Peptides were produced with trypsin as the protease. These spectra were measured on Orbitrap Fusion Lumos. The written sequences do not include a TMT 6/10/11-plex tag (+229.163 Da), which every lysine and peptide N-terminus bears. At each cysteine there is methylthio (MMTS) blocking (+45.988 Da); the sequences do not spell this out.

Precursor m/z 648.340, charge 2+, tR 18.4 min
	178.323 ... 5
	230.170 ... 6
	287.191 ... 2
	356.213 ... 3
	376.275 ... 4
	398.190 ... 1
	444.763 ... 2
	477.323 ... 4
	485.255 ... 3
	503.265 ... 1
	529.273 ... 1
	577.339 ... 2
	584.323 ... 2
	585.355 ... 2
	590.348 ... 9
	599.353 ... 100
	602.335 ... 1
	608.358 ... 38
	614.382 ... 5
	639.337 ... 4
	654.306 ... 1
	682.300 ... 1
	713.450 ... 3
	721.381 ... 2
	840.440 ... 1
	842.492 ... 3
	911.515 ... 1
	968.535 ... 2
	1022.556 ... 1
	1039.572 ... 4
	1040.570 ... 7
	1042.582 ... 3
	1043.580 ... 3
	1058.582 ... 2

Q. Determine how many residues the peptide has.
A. It contains 7 residues.

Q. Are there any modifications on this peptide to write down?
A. Yes, as follows: phosphorylation on S2.

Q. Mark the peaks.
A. intact tag = 230.170, b1+ = 287.191, b2-H3PO4+ = 356.213, y1+ = 376.275, y2+ = 477.323, b3-H3PO4+ = 485.255, b4-H3PO4+ = 584.323, p-H3PO4++ = 599.353, y3+ = 614.382, p-H2O++ = 639.337, a4+ = 654.306, b4+ = 682.300, y4+ = 713.450, b5-H3PO4+ = 721.381, y5+ = 842.492, y6-H3PO4+ = 911.515

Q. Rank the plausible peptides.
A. GS[+79.9663]EVHTK - 99%

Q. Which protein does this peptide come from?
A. Desmin (Des, P31001), residues 436 to 442.

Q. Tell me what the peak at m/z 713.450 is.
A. The ion at m/z 713.450 is y4+, corresponding to the last 4 residues (VHTK), charge 1+.

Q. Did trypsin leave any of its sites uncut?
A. Count: 0.